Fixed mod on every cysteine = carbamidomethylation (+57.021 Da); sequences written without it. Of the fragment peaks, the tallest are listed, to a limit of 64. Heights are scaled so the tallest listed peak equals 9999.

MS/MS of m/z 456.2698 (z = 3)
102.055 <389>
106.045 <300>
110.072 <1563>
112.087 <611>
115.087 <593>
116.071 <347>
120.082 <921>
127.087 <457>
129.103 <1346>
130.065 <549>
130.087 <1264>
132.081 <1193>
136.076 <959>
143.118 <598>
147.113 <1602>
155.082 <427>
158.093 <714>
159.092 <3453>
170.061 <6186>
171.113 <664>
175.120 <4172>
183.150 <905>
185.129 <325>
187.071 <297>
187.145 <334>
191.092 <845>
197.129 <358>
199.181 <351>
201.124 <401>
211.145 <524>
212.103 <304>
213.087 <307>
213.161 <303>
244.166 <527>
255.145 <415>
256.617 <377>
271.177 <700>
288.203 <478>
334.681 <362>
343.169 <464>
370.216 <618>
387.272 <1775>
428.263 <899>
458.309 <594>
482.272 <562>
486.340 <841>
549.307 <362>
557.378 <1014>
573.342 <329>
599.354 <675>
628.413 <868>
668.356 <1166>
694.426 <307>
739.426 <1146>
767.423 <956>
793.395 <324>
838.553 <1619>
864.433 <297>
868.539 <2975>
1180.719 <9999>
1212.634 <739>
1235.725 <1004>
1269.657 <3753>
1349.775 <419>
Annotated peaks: 102.055 imm E | 112.087 imm R-NH3 | 158.093 y1-NH3 | 159.092 imm W | 175.120 y1 | 256.617 b4-NH3(2+) | 271.177 y2-NH3 | 288.203 y2 | 387.272 y3 | 486.340 y4 | 557.378 y5 | 628.413 y6 | 793.395 b7-NH3 | 838.553 y8 | 864.433 b8-NH3 | 1180.719 y11
Top hit: WGERPLAAVVLR (prob. 0.99)
Mods: none; Calculated monoisotopic mass: 1365.7881 Da; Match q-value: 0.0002; Protein: Long-chain-fatty-acid--CoA ligase (SRIMR7_18800, A0ABY3Z6Y0); Position in protein: 478-489; Organism: Streptomyces rimosus; Residues the ladder does not order: G2-R4, P5-L6

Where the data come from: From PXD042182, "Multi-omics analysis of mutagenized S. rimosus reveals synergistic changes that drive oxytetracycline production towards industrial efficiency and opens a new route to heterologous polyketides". Species of origin: Streptomyces rimosus subsp. rimosus. The sample: material: cells. The proteins underwent trypsin digestion. The instrument in this experiment was Q Exactive HF. Where isotope peaks gave a fragment's charge, it was converted to its singly charged m/z.